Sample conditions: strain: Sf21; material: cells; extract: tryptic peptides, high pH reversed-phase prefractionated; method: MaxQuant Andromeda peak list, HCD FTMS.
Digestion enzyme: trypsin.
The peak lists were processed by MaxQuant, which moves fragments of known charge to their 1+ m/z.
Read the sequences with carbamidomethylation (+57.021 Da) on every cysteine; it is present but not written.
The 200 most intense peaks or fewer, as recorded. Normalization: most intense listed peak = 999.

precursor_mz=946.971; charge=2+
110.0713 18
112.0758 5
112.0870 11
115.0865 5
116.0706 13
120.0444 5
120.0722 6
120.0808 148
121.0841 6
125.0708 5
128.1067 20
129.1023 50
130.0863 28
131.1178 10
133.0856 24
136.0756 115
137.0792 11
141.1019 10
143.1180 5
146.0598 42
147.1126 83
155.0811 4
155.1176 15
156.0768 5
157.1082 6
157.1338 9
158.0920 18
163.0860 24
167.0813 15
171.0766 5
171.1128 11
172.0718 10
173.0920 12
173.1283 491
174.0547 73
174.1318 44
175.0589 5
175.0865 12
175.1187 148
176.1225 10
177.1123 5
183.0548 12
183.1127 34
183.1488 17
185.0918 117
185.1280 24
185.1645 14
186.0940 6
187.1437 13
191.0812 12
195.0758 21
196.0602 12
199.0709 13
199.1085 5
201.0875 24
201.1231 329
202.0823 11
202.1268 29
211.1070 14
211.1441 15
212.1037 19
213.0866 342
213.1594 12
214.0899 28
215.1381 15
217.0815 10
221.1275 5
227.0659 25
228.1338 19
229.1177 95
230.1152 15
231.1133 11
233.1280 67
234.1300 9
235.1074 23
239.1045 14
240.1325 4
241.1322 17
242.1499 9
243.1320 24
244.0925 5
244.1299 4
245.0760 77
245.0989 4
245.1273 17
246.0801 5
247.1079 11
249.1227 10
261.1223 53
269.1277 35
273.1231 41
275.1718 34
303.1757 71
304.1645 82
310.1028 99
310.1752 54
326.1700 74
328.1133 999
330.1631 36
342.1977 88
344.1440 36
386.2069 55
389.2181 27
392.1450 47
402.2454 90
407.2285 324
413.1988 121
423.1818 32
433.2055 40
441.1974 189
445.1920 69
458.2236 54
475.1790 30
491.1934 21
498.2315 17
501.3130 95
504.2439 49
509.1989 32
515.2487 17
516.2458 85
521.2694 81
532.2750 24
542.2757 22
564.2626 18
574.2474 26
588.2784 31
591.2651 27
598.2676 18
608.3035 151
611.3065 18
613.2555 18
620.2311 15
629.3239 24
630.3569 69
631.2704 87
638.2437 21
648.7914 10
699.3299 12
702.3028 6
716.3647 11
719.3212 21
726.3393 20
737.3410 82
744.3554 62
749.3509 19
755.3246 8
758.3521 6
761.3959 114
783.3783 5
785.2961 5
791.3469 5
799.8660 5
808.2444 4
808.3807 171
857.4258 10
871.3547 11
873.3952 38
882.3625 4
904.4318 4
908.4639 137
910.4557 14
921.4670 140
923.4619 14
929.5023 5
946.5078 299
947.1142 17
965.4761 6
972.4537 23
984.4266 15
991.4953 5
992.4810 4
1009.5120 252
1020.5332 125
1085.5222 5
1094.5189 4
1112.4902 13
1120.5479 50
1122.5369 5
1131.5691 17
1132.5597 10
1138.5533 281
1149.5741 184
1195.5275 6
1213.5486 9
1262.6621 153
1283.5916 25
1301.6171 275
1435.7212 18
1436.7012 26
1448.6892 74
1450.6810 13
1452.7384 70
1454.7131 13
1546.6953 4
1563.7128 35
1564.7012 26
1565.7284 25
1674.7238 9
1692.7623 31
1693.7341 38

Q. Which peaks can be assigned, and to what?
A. 147.11 y1 +K, 310.18 y2 +Y, 407.23 y3 +P, 521.27 y4 +N, 608.30 y5 +S, 737.34 y6 +E, 808.38 y7 +A, 921.47 y8 +L, 1020.53 y9 +V, 1149.57 y10 +E, 1262.66 y11 +L, 1452.74 y12 +W(kyn), 213.09 b2 +DP, 328.11 b3 +D, 441.20 b4 +L, 631.27 b5 +W(kyn), 744.36 b6 +L, 873.40 b7 +E, 129.10 y1-H2O, 130.09 y1-NH3, 389.22 y3-H2O, 504.24 y4-NH3, 904.43 y8-NH3, 1131.57 y10-H2O, 195.08 b2-H2O, 310.10 b3-H2O, 423.18 b4-H2O, 613.26 b5-H2O, 726.34 b6-H2O, 185.09 a2, 413.20 a4, 716.36 a6, 157.13 internal-LA-CO, 173.09 internal-AE-CO, 185.13 internal-LA, 185.16 internal-VL-CO, 199.07 internal-ES-H2O, 201.09 internal-AE, 201.12 internal-DL-CO, 202.08 internal-SN, 212.10 internal-NP, 213.16 internal-VL, 215.14 internal-LE-CO, 217.08 internal-ES, 229.12 internal-DL, 233.13 internal-PY-CO, 243.13 internal-LE, 261.12 internal-PY, 304.16 internal-LW(kyn), 326.17 internal-PDL, 433.21 internal-W(kyn)LE, 516.25 internal-PDLW(kyn), 532.28 internal-DLW(kyn)L, 629.32 internal-PDLW(kyn)L, 136.08 Y immonium, 137.08 Y immonium 13C, 186.09 a2 13C, 202.13 internal-DL-CO 13C, 214.09 b2 13C, 234.13 internal-PY-CO 13C

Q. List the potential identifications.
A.
#1 DPDLW(kyn)LEVLAESNPYK | 0.90

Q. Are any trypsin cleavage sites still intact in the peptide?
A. No site was missed.

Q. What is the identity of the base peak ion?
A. m/z 328.1133, ion b3, the first 3 residues (DPD), charge 1+.

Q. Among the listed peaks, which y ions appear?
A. y1, y2, y3, y4, y5, y6, y7, y8, y9, y10, y11 and y12.